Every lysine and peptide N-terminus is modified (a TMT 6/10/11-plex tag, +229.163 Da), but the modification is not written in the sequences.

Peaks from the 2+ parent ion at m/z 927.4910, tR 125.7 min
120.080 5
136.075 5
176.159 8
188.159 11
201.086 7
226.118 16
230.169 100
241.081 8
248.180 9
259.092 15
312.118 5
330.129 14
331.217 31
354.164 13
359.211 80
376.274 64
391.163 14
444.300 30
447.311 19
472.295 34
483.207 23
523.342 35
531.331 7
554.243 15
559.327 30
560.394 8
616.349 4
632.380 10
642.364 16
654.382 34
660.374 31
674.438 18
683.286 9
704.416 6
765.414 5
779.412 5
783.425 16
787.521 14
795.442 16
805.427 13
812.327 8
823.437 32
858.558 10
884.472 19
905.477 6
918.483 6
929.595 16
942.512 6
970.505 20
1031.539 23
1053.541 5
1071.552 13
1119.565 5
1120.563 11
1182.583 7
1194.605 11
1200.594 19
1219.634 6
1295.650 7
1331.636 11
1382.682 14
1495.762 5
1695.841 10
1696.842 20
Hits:
  EISTYFTEMFK	0.99
Modifications: only the fixed ones
Molecular formula: C81[13C]8H134N14[15N]2O24S
Matched intensity: 69%
Bond coverage: 10 of 10
Protein match: LD15494p (Dmel\CG6321, Q9VTD9)
Residues: 80-90
Neutral mass: 1852.967 Da
Order not fixed by the main ion series: none
Identified fragments: 376.274 = y1 | 523.342 = y2 | 654.382 = y3 | 783.425 = y4 | 884.472 = y5 | 1031.539 = y6 | 1194.605 = y7 | 1295.650 = y8 | 1382.682 = y9 | 1495.762 = y10 | 359.211 = b1 | 472.295 = b2 | 559.327 = b3 | 660.374 = b4 | 823.437 = b5 | 970.505 = b6 | 1071.552 = b7 | 1200.594 = b8 | 1331.636 = b9 | 765.414 = y4-18 | 642.364 = b4-18 | 805.427 = b5-18 | 1053.541 = b7-18 | 1182.583 = b8-18 | 331.217 = a1 | 444.300 = a2 | 531.331 = a3 | 632.380 = a4 | 795.442 = a5 | 942.512 = a6 | 918.483 = prec-18(2+) | 120.080 = imm(F) | 136.075 = imm(Y) | 230.169 = cleaved tag

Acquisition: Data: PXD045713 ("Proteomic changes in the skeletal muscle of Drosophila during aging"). The sample comes from Drosophila melanogaster. Recorded for this sample: run type: fraction series; strain: w1118; material: thorax (skeletal muscle), male; mixed conditions: age 1 week and 8 weeks; fraction: 4. Enzyme: trypsin. MS/MS on Orbitrap Fusion, fragmentation by HCD.